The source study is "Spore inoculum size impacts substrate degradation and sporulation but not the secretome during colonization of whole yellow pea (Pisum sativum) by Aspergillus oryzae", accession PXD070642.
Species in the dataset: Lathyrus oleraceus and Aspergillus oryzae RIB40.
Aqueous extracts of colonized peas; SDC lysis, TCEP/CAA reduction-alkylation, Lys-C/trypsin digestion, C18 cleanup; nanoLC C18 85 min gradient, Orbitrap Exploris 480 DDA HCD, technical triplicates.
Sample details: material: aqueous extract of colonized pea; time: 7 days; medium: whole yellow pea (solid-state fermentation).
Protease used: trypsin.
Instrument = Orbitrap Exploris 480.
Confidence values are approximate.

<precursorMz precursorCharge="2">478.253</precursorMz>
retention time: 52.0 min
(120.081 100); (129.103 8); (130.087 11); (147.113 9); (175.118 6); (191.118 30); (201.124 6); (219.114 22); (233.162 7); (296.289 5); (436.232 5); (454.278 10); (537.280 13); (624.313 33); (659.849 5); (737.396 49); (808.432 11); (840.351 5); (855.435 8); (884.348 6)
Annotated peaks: {"y1": 175.118, "y3": 436.232, "y4": 537.280, "y5": 624.313, "y6": 737.396, "y7": 808.432, "b2": 219.114, "a2": 191.118, "int. LS": 201.124, "Imm-F": 120.081}
Best match: FALSTW[Trp->Kynurenin]AR - fairly high, 85%
Mods: oxidation to kynurenine on W6 | Molecular formula: C44H66N12O12 | Theoretical neutral mass: 954.4923 Da | Share of listed intensity explained: 79% | Neutral mass: 954.491 Da | Order not fixed by the main ion series: W6-A7